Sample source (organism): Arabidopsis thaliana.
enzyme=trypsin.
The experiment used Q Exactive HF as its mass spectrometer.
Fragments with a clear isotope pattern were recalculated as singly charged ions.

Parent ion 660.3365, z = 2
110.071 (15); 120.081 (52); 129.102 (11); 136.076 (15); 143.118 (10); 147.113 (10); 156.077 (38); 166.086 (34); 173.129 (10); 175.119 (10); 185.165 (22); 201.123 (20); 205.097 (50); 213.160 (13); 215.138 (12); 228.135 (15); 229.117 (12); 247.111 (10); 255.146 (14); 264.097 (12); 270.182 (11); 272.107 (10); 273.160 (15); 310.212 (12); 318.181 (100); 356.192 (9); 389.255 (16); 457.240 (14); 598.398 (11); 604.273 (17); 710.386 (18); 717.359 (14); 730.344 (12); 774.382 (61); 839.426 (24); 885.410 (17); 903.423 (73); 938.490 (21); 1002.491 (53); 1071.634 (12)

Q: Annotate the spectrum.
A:
* 110.07 = imm. H
* 120.08 = imm. F
* 156.08 = y1
* 173.13 = TV-CO internal
* 185.17 = IV-CO internal
* 201.12 = TV internal
* 205.10 = b2
* 213.16 = IV internal
* 229.12 = VE internal
* 255.15 = y2
* 270.18 = GIV internal
* 318.18 = b3
* 356.19 = y3
* 457.24 = y4
* 604.27 = y5
* 710.39 = y7-CH4SO
* 717.36 = y6
* 774.38 = y7
* 839.43 = y8-CH4SO
* 885.41 = y8-H2O
* 903.42 = y8
* 938.49 = y9-CH4SO
* 1002.49 = y9

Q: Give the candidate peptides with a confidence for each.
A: FGIVEGLM[+15.9949]TTVH
Estimated confidence: very high, 99%